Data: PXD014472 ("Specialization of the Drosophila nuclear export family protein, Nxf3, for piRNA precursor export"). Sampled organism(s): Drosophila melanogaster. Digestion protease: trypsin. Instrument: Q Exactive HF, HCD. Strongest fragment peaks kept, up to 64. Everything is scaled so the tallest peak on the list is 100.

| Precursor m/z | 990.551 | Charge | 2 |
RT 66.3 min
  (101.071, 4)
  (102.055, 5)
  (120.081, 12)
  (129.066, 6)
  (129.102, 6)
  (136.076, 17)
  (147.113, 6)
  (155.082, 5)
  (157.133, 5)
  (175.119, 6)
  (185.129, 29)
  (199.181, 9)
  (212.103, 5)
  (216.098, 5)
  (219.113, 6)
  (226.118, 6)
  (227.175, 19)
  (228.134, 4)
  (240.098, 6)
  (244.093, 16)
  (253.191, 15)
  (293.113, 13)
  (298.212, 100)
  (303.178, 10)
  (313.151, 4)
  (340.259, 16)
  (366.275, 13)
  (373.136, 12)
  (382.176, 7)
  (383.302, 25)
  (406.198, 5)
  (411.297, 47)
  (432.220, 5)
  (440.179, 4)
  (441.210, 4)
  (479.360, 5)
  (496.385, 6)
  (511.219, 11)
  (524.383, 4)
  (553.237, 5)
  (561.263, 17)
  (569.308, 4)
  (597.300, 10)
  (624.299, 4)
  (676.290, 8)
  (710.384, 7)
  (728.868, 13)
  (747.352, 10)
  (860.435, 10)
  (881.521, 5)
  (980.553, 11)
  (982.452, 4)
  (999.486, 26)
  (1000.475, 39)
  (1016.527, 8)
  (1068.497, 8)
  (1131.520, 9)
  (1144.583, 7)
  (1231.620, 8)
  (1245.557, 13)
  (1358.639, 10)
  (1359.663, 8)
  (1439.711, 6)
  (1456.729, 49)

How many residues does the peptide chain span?
Number of residues: 20.

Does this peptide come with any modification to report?
No, nothing to report.

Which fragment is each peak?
{"internal GA-CO": 101.071, "imm(E)": 102.055, "internal GA": 129.066, "y1-H2O+": 129.102, "y1+": 147.113, "internal PG": 155.082, "a2+": 157.133, "b2+": 185.129, "internal LL-CO": 199.181, "internal GAS": 216.098, "internal PGA": 226.118, "internal LL": 227.175, "internal IN": 228.134, "internal NE": 244.093, "b3+": 298.212, "internal PGAS": 313.151, "internal LLL": 340.259, "a4+": 383.302, "b4+": 411.297, "internal PGASGA": 441.210, "a5+": 496.385, "b5+": 524.383, "y15++": 728.868, "y6+": 747.352, "y7+": 860.435, "y9+": 1016.527, "y11+": 1144.583, "y12+": 1231.620, "y14+": 1359.663, "y15-NH3+": 1439.711, "y15+": 1456.729}

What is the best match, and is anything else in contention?
LALLLPGASGAGVINEDLEK
Estimated confidence: 99%